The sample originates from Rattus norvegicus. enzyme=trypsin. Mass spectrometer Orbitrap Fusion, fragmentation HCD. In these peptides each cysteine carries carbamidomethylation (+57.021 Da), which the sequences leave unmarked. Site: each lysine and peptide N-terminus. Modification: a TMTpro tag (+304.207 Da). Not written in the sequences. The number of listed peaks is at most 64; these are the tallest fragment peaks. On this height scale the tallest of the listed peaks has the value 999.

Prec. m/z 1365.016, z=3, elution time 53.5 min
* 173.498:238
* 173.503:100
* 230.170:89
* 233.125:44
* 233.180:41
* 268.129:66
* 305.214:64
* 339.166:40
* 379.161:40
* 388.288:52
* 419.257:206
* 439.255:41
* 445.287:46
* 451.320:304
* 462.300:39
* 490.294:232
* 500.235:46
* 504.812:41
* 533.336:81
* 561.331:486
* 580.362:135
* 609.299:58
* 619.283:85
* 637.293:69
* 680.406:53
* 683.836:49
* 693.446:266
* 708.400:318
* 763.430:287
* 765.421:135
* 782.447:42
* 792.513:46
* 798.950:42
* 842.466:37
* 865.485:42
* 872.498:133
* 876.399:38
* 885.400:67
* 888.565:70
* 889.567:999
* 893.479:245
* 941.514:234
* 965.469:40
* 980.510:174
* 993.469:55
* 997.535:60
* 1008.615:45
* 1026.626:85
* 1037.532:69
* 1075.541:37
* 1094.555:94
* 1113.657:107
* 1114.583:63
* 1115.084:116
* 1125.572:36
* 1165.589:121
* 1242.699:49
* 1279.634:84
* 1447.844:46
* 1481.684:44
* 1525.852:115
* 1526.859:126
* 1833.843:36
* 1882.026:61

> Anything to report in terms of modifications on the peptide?
The answer is no.

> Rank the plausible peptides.
NAAFGQSGGANSDSNSVGSAQPTSAPSVESHPVLEK (secure, 99%)

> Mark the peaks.
cleaved tag at 305.214; b1+ at 419.257; int. PVLE at 439.255; y5++ at 445.287; y1+ at 451.320; a2+ at 462.300; b2+ at 490.294; int. PSVES at 500.235; y6-H2O++ at 504.812; a3+ at 533.336; b3+ at 561.331; y2+ at 580.362; int. PSVESH at 637.293; a4+ at 680.406; y3+ at 693.446; b4+ at 708.400; y11++ at 763.430; b5+ at 765.421; y4+ at 792.513; y12++ at 798.950; y13++ at 842.466; a6+ at 865.485; y5+ at 889.567; b6+ at 893.479; y15++ at 941.514; b7+ at 980.510; y6-H2O+ at 1008.615; y6+ at 1026.626; b8+ at 1037.532; b9+ at 1094.555; y7+ at 1113.657; b10+ at 1165.589; y8+ at 1242.699; b11+ at 1279.634; b13+ at 1481.684; y11+ at 1525.852; y11+ isotope at 1526.859; y15+ at 1882.026

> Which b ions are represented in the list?
b1, b2, b3, b4, b5, b6, b7, b8, b9, b10, b11 and b13.

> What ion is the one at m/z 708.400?
The identity of the m/z 708.400 peak is b4+: the first 4 residues (NAAF), charge 1+.

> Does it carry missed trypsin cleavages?
No missed sites.

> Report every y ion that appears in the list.
y1, y2, y3, y4, y5, y6, y7, y8, y11, y12, y13 and y15.